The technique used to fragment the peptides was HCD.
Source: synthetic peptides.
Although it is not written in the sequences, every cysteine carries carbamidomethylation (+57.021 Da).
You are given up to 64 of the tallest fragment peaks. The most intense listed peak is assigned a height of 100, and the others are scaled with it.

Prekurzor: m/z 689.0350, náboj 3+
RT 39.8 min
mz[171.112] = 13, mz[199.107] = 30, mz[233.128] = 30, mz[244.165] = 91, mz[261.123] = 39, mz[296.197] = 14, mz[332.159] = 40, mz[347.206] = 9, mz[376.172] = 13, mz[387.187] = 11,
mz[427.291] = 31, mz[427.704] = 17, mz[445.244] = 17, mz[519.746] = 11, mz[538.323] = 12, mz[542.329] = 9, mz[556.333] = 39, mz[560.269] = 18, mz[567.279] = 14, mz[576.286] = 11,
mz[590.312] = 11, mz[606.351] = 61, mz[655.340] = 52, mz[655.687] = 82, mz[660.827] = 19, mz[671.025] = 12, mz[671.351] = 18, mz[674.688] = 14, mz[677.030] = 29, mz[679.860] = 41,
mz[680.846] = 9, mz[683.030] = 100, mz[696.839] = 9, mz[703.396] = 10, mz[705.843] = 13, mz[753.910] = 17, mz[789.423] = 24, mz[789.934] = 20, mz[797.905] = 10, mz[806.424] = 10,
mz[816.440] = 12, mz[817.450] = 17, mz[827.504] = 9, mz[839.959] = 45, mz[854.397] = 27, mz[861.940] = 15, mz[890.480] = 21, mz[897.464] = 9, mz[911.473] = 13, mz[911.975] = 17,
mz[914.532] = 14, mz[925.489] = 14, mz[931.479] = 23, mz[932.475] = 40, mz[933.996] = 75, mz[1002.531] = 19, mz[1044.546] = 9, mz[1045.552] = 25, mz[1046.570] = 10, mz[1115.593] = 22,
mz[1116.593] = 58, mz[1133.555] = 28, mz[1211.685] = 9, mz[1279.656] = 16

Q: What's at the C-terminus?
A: Lysine, written K.

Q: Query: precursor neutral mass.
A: 2064.083 Da, from (m/z − 1.00728) × 3.

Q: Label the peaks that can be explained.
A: prec-18^3 = 683.03, y(2) = 244.17, y(19)^2 = 934.00, y(12)^2 = 606.35, y(17)^2 = 839.96, b(2) = 199.11, b(12)-18 = 1133.56, b(9) = 854.40, y(18)^2 = 890.48, b(9)^2 = 427.70, y(15)^2 = 753.91, b(19)^2 M+1 = 911.98, b(18)^2 = 861.94, y(9) = 914.53, b(12)-18^2 = 567.28, y(19)-17^2 = 925.49, b(19)^2 = 911.47, b(15)^2 = 705.84, a(2) = 171.11, b(12)^2 = 576.29, b(4) = 387.19, b(11)^2 = 519.75, y(14)^2 = 703.40, b(17)^2 = 797.91, y(5) = 542.33, b(15)-18^2 = 696.84, y(12) = 1211.69, y(8) = 827.50

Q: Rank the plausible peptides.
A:
1. TPSTTATGHPSLSTALAQVPK: 99%